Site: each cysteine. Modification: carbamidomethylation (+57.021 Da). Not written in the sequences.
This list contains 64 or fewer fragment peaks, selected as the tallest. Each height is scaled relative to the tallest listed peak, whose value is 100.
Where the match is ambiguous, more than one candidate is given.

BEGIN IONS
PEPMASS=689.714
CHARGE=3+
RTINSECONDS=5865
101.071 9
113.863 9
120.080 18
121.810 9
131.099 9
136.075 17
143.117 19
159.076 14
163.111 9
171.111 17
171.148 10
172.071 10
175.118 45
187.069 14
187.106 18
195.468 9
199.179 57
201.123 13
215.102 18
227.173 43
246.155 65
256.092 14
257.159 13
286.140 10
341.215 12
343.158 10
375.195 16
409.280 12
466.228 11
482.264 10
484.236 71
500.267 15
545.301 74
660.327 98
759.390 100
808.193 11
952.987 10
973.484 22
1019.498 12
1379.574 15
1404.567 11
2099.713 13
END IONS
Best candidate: LLLDASLPTGLDVVDAVEAR (strong)
PTMs: none | Matched intensity: 72% | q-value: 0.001 | Precursor neutral mass: 2066.120 Da
Labelled peaks:
143.117,int. GL-CO
159.076,int. AS
171.111,int. GL
175.118,y1
187.069,int. DA
187.106,int. DV-CO
199.179,a2
201.123,int. SL
215.102,int. DV
227.173,b2
246.155,y2
286.140,int. GLD
375.195,y3
484.236,int. PTGLD
545.301,y5
660.327,y6
759.390,y7
973.484,y9

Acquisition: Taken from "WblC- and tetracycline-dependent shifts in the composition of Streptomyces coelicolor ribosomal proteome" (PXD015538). Origin (species): Streptomyces coelicolor A3(2). The sample: strain: A3(2); material: 70S ribosome fraction; genotype: wblC deletion mutant; treatment: tetracycline; dose: 0.25 µg/ml; time: 2 h. The digest was prepared with trypsin. Spectra were recorded on Q Exactive using HCD fragmentation.